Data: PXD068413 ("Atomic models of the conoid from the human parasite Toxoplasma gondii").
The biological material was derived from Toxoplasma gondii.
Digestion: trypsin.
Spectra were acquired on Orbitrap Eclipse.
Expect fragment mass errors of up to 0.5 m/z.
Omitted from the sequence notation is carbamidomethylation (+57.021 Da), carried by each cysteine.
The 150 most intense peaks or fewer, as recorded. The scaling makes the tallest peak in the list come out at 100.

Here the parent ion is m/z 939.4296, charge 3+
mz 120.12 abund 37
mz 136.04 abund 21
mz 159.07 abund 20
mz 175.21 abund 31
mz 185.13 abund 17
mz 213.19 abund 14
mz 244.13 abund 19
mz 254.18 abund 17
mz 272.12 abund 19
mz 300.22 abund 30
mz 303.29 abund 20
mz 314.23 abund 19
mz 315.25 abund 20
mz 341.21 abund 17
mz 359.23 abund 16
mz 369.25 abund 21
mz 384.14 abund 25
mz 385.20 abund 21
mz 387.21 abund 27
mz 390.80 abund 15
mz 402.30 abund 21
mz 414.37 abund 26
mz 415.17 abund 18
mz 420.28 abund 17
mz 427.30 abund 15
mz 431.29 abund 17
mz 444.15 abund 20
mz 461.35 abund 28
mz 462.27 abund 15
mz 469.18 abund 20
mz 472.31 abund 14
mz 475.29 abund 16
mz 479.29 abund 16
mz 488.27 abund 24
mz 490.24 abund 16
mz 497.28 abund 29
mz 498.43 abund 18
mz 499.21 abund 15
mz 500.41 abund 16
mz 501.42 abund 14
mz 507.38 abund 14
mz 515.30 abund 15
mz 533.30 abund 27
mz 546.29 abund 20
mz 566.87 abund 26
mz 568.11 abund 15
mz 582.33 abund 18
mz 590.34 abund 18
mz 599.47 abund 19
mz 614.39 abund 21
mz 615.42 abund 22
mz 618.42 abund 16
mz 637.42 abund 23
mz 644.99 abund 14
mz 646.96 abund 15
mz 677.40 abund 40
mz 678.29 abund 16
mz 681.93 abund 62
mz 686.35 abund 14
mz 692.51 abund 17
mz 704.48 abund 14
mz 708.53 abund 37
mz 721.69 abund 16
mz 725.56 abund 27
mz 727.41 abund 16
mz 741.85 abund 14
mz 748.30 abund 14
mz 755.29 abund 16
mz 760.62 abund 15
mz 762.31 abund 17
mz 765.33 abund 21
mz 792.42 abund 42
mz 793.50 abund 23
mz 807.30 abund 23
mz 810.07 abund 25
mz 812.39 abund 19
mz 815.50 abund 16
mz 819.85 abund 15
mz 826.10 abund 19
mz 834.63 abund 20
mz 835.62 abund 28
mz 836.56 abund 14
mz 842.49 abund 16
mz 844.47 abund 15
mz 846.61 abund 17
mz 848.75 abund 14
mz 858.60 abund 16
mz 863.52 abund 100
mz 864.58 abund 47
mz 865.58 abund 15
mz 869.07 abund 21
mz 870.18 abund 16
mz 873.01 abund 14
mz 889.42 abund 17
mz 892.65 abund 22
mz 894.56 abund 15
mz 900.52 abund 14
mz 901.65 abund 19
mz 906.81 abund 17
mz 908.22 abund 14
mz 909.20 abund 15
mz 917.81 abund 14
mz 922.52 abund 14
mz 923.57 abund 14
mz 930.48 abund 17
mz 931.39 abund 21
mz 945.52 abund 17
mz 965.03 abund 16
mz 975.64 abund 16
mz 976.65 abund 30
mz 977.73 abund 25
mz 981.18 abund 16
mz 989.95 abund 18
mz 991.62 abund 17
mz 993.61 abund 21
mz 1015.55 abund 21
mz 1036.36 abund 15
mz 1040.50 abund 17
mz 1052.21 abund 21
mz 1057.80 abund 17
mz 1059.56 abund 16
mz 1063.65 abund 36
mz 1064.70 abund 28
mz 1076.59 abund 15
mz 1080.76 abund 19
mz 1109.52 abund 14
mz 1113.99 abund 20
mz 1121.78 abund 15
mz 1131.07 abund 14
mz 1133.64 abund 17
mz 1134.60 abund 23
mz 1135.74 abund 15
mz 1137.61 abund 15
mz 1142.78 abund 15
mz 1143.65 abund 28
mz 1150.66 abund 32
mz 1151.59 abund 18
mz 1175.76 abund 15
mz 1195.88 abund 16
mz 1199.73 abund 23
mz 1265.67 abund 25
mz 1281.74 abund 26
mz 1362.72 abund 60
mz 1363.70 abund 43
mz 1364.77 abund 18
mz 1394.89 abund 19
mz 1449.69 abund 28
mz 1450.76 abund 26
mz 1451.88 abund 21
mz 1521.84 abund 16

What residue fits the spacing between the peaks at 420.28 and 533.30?
That is a gap of 113.02, so it matches leucine or isoleucine (L/I) (residue mass 113.08).

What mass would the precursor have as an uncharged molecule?
2815.267 Da [(m/z − 1.00728) × 3].

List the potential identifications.
SSSSALPFSVDAFASPDSSLADSESAGAR
ID confidence: 99%

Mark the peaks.
  120.12 imm F
  175.21 y(1) or b(2)
  303.29 y(3)
  402.30 b(5)-H2O
  420.28 b(5)
  461.35 y(5)
  515.30 b(6)-H2O
  533.30 b(6)
  590.34 y(6)
  677.40 y(7)
  678.29 y(7) iso1
  681.93 y(14)^2+
  725.56 y(15)^2+
  792.42 y(8)
  793.50 y(8) iso1
  834.63 y(17)^2+
  863.52 y(9)
  945.52 b(10)-H2O
  976.65 y(10)
  1063.65 y(11)
  1064.70 y(11) iso1
  1133.64 y(12)-NH3 or y(23)-H2O^2+
  1142.78 y(23)^2+
  1150.66 y(12)
  1151.59 y(12) iso1
  1265.67 y(13)
  1362.72 y(14)
  1363.70 y(14) iso1
  1449.69 y(15)
  1450.76 y(15) iso1

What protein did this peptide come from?
RAP domain-containing protein (TGME49_267775, S8F225), residues 259 to 287.

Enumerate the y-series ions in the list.
y3, y5, y6, y7, y8, y9, y10, y11, y12, y13, y14, y15, y17 and y23.

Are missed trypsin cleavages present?
None present.